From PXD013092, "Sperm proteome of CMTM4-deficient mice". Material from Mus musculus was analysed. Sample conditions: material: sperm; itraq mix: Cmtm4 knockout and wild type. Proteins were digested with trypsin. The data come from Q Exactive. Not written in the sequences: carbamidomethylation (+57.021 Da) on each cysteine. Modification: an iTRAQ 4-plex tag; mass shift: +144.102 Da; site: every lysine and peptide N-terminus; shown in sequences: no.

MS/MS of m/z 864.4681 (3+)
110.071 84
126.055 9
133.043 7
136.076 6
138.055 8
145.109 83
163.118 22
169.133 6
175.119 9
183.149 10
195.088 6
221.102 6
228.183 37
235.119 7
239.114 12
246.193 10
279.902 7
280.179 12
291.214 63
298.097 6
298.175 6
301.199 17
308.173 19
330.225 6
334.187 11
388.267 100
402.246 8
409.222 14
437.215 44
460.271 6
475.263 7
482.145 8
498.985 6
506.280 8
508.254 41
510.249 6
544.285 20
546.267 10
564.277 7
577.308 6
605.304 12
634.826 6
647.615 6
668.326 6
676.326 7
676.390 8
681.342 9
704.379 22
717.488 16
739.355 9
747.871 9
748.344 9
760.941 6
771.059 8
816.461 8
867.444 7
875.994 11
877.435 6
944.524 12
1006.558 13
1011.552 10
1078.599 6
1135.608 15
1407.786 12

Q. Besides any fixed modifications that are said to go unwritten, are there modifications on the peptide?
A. No.

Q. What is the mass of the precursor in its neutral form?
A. The value is 2590.382 Da, the product of (m/z − 1.00728) and 3.

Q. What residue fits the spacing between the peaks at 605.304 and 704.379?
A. The residue mass of valine (V) is 99.068, which matches the gap of 99.075.

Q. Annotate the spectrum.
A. 291.214 y(1); 388.267 y(2); 717.488 y(4); 1006.558 y(6); 1135.608 y(7); 1407.786 y(8); 760.941 y(9)++; 875.994 y(11)++; 944.524 y(12)++; 308.173 b(1); 437.215 b(2); 508.254 b(3); 605.304 b(4); 704.379 b(5); 816.461 y(10)-H2O++; 280.179 a(1); 409.222 a(2); 577.308 a(4); 221.102 HT-H2O internal; 239.114 HT internal; 330.225 GK internal; 334.187 PVH internal; 402.246 KE internal; 564.277 PVHTE internal; 110.071 immonium H; 133.043 immonium C(cam); 136.076 immonium Y; 145.109 tag ion

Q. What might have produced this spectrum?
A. YEAPVHTEIKECEGKPK, probability 99%

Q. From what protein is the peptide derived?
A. WAP four-disulfide core domain 10 (Wfdc10, Q09TK5), residues 85 to 101.

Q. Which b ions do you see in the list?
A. b1, b2, b3, b4 and b5.